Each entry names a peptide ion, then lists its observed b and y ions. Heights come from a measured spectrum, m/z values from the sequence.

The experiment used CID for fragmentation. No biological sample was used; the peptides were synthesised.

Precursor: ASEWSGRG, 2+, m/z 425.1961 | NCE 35
MZ:159.076 intensity:0.140 label:b2
MZ:188.601 intensity:0.010 label:y4^2
MZ:232.140 intensity:0.030 label:y2
MZ:288.119 intensity:0.170 label:b3
MZ:289.162 intensity:0.410 label:y3
MZ:346.162 intensity:0.470 label:y6^2
MZ:376.194 intensity:0.710 label:y4
MZ:387.680 intensity:0.720 label:b7^2
MZ:389.678 intensity:0.240 label:y7^2
MZ:474.198 intensity:0.300 label:b4
MZ:561.230 intensity:0.160 label:b5
MZ:562.273 intensity:1.000 label:y5
MZ:618.252 intensity:0.030 label:b6
MZ:691.316 intensity:0.370 label:y6
MZ:778.348 intensity:0.060 label:y7

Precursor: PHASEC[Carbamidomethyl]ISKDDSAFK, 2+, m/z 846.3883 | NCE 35
MZ:294.181 intensity:0.194 label:y2
MZ:306.156 intensity:0.161 label:b3
MZ:365.218 intensity:0.065 label:y3
MZ:393.188 intensity:0.129 label:b4
MZ:449.219 intensity:0.065 label:y8^2
MZ:452.250 intensity:0.936 label:y4
MZ:505.740 intensity:0.065 label:b9^2
MZ:522.231 intensity:0.290 label:b5
MZ:567.277 intensity:0.645 label:y5
MZ:585.777 intensity:0.097 label:y10^2
MZ:620.767 intensity:0.065 label:b11^2
MZ:650.298 intensity:0.097 label:y11^2
MZ:664.283 intensity:0.226 label:b12^2
MZ:682.261 intensity:0.742 label:b6
MZ:699.801 intensity:0.258 label:b13^2
MZ:729.332 intensity:1.000 label:y13^2
MZ:773.336 intensity:0.903 label:b14^2
MZ:795.345 intensity:0.613 label:b7
MZ:797.862 intensity:0.581 label:y14^2
MZ:810.399 intensity:0.677 label:y7
MZ:882.377 intensity:0.129 label:b8
MZ:897.431 intensity:0.613 label:y8
MZ:1010.472 intensity:0.452 label:b9
MZ:1125.499 intensity:0.452 label:b10
MZ:1170.546 intensity:0.484 label:y10
MZ:1240.526 intensity:0.936 label:b11
MZ:1299.589 intensity:0.129 label:y11
MZ:1327.558 intensity:0.161 label:b12
MZ:1386.621 intensity:0.581 label:y12
MZ:1398.595 intensity:0.290 label:b13
MZ:1457.658 intensity:0.839 label:y13
MZ:1545.664 intensity:0.065 label:b14

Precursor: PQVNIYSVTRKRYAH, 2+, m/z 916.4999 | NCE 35
MZ:325.187 intensity:0.049 label:b3
MZ:390.177 intensity:0.066 label:y3
MZ:439.230 intensity:0.098 label:b4
MZ:546.278 intensity:0.098 label:y4
MZ:552.314 intensity:0.082 label:b5
MZ:559.315 intensity:0.033 label:y9^2
MZ:640.847 intensity:0.016 label:y10^2
MZ:643.864 intensity:0.049 label:b11^2
MZ:674.373 intensity:0.213 label:y5
MZ:697.389 intensity:0.066 label:y11^2
MZ:715.377 intensity:0.082 label:b6
MZ:721.915 intensity:0.344 label:b12^2
MZ:754.410 intensity:0.066 label:y12^2
MZ:802.409 intensity:0.066 label:b7
MZ:803.944 intensity:0.246 label:y13^2
MZ:830.474 intensity:0.377 label:y6
MZ:838.965 intensity:1.000 label:b14^2
MZ:867.974 intensity:0.787 label:y14^2
MZ:901.478 intensity:0.049 label:b8
MZ:931.522 intensity:0.033 label:y7
MZ:1002.525 intensity:0.033 label:b9
MZ:1030.590 intensity:0.016 label:y8
MZ:1117.623 intensity:0.082 label:y9
MZ:1158.627 intensity:0.131 label:b10
MZ:1280.686 intensity:0.066 label:y10
MZ:1286.722 intensity:0.098 label:b11
MZ:1442.823 intensity:0.033 label:b12
MZ:1507.813 intensity:0.049 label:y12
MZ:1676.923 intensity:0.049 label:b14

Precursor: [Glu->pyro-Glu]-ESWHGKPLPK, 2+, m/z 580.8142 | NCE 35
MZ:244.166 intensity:0.360 label:y2
MZ:357.250 intensity:0.020 label:y3
MZ:388.742 intensity:0.260 label:y7^2
MZ:402.693 intensity:0.070 label:b7^2
MZ:454.302 intensity:0.250 label:y4
MZ:459.235 intensity:0.100 label:b8^2
MZ:481.782 intensity:0.080 label:y8^2
MZ:507.761 intensity:0.140 label:b9^2
MZ:522.210 intensity:0.490 label:b4
MZ:639.419 intensity:0.730 label:y6
MZ:707.326 intensity:0.280 label:b6
MZ:776.478 intensity:0.070 label:y7
MZ:804.379 intensity:0.070 label:b7
MZ:917.463 intensity:1.000 label:b8
MZ:1014.516 intensity:0.040 label:b9

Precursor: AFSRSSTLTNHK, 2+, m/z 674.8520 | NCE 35
MZ:219.113 intensity:0.019 label:b2
MZ:284.172 intensity:0.077 label:y2
MZ:398.215 intensity:0.038 label:y3
MZ:462.246 intensity:0.077 label:b4
MZ:499.262 intensity:0.096 label:y4
MZ:522.283 intensity:0.038 label:y9^2
MZ:533.270 intensity:0.019 label:b10^2
MZ:549.278 intensity:0.058 label:b5
MZ:565.799 intensity:0.077 label:y10^2
MZ:601.799 intensity:1.000 label:b11^2
MZ:612.346 intensity:0.173 label:y5
MZ:636.310 intensity:0.096 label:b6
MZ:639.333 intensity:0.135 label:y11^2
MZ:713.394 intensity:0.058 label:y6
MZ:737.358 intensity:0.077 label:b7
MZ:800.426 intensity:0.058 label:y7
MZ:850.442 intensity:0.289 label:b8
MZ:887.458 intensity:0.077 label:y8
MZ:951.489 intensity:0.269 label:b9
MZ:1065.532 intensity:0.789 label:b10
MZ:1130.591 intensity:0.019 label:y10
MZ:1202.591 intensity:0.308 label:b11

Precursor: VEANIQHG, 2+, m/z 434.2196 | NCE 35
MZ:213.098 intensity:0.040 label:y2
MZ:229.118 intensity:0.490 label:b2
MZ:300.155 intensity:0.080 label:b3
MZ:320.164 intensity:0.030 label:y6^2
MZ:341.157 intensity:0.140 label:y3
MZ:384.685 intensity:0.050 label:y7^2
MZ:396.704 intensity:0.090 label:b7^2
MZ:414.198 intensity:0.050 label:b4
MZ:454.241 intensity:0.070 label:y4
MZ:527.282 intensity:0.080 label:b5
MZ:568.284 intensity:0.150 label:y5
MZ:639.321 intensity:1.000 label:y6
MZ:655.341 intensity:0.020 label:b6
MZ:768.363 intensity:0.070 label:y7

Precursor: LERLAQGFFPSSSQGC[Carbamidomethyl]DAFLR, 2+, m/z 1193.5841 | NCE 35
MZ:399.235 intensity:0.040 label:b3
MZ:435.271 intensity:0.030 label:y3
MZ:506.309 intensity:0.760 label:y4
MZ:583.356 intensity:0.040 label:b5
MZ:621.336 intensity:0.030 label:y5
MZ:711.415 intensity:0.070 label:b6
MZ:768.436 intensity:0.040 label:b7
MZ:781.366 intensity:0.030 label:y6
MZ:803.405 intensity:0.020 label:b15^2
MZ:838.388 intensity:0.100 label:y7
MZ:883.420 intensity:0.010 label:b16^2
MZ:915.505 intensity:0.140 label:b8
MZ:937.928 intensity:0.020 label:y17^2
MZ:966.446 intensity:0.040 label:y8
MZ:976.452 intensity:0.010 label:b18^2
MZ:994.470 intensity:0.020 label:y18^2
MZ:1053.478 intensity:0.080 label:y9
MZ:1062.573 intensity:0.360 label:b9
MZ:1072.521 intensity:0.670 label:y19^2
MZ:1106.528 intensity:0.020 label:b20^2
MZ:1137.042 intensity:0.030 label:y20^2
MZ:1140.510 intensity:0.120 label:y10
MZ:1159.626 intensity:0.040 label:b10
MZ:1227.542 intensity:0.040 label:y11
MZ:1246.658 intensity:0.040 label:b11
MZ:1324.595 intensity:0.550 label:y12
MZ:1333.690 intensity:0.040 label:b12
MZ:1420.722 intensity:0.040 label:b13
MZ:1471.663 intensity:0.210 label:y13
MZ:1548.781 intensity:0.060 label:b14
MZ:1605.802 intensity:0.020 label:b15
MZ:1618.732 intensity:0.050 label:y14
MZ:1675.753 intensity:0.180 label:y15
MZ:1765.833 intensity:0.020 label:b16
MZ:1803.812 intensity:0.050 label:y16
MZ:1874.849 intensity:0.060 label:y17
MZ:1880.860 intensity:1.000 label:b17
MZ:1951.897 intensity:0.030 label:b18
MZ:1987.933 intensity:0.050 label:y18

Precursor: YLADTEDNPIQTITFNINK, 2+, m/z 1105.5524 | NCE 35
MZ:374.240 intensity:0.050 label:y3
MZ:463.219 intensity:0.050 label:b4
MZ:488.283 intensity:0.310 label:y4
MZ:564.266 intensity:0.030 label:b5
MZ:635.351 intensity:0.230 label:y5
MZ:644.867 intensity:0.020 label:y11^2
MZ:693.309 intensity:0.060 label:b6
MZ:701.888 intensity:0.030 label:y12^2
MZ:736.399 intensity:1.000 label:y6
MZ:759.402 intensity:0.010 label:y13^2
MZ:808.336 intensity:0.140 label:b7
MZ:849.483 intensity:0.220 label:y7
MZ:874.447 intensity:0.040 label:y15^2
MZ:922.379 intensity:0.220 label:b8
MZ:931.960 intensity:0.090 label:y16^2
MZ:950.531 intensity:0.520 label:y8
MZ:967.479 intensity:0.160 label:y17^2
MZ:1019.432 intensity:0.040 label:b9
MZ:1024.021 intensity:0.020 label:y18^2
MZ:1078.589 intensity:0.390 label:y9
MZ:1132.516 intensity:0.090 label:b10
MZ:1191.673 intensity:0.040 label:y10
MZ:1260.574 intensity:0.200 label:b11
MZ:1288.726 intensity:0.770 label:y11
MZ:1361.622 intensity:0.110 label:b12
MZ:1402.769 intensity:0.310 label:y12
MZ:1474.706 intensity:0.190 label:b13
MZ:1517.796 intensity:0.160 label:y13
MZ:1575.754 intensity:0.100 label:b14
MZ:1646.838 intensity:0.090 label:y14
MZ:1722.822 intensity:0.150 label:b15
MZ:1747.886 intensity:0.080 label:y15
MZ:1836.865 intensity:0.030 label:b16
MZ:1862.913 intensity:0.030 label:y16
MZ:1933.950 intensity:0.040 label:y17
MZ:1949.949 intensity:0.040 label:b17

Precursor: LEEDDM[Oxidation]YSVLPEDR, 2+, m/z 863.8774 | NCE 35
MZ:290.146 intensity:0.070 label:y2
MZ:516.241 intensity:1.000 label:y4
MZ:602.230 intensity:0.020 label:b5
MZ:629.325 intensity:0.500 label:y5
MZ:728.394 intensity:0.070 label:y6
MZ:742.814 intensity:0.030 label:y12^2
MZ:749.266 intensity:0.030 label:b6
MZ:815.426 intensity:0.120 label:y7
MZ:912.329 intensity:0.050 label:b7
MZ:978.489 intensity:0.060 label:y8
MZ:999.361 intensity:0.030 label:b8
MZ:1098.430 intensity:0.190 label:b9
MZ:1125.525 intensity:0.040 label:y9
MZ:1211.514 intensity:0.460 label:b10
MZ:1240.551 intensity:0.030 label:y10
MZ:1355.578 intensity:0.030 label:y11
MZ:1484.621 intensity:0.020 label:y12

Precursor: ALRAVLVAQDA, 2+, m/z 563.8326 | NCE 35
MZ:205.082 intensity:0.050 label:y2
MZ:333.140 intensity:0.080 label:y3
MZ:341.230 intensity:0.020 label:b3
MZ:397.766 intensity:0.060 label:b8^2
MZ:404.178 intensity:0.460 label:y4
MZ:412.267 intensity:0.040 label:b4
MZ:461.795 intensity:0.180 label:b9^2
MZ:503.246 intensity:0.120 label:y5
MZ:511.335 intensity:0.220 label:b5
MZ:519.309 intensity:0.330 label:b10^2
MZ:528.314 intensity:0.100 label:y10^2
MZ:616.330 intensity:0.110 label:y6
MZ:624.419 intensity:0.200 label:b6
MZ:723.488 intensity:1.000 label:b7
MZ:786.436 intensity:0.020 label:y8
MZ:794.525 intensity:0.240 label:b8
MZ:922.583 intensity:0.190 label:b9
MZ:942.537 intensity:0.010 label:y9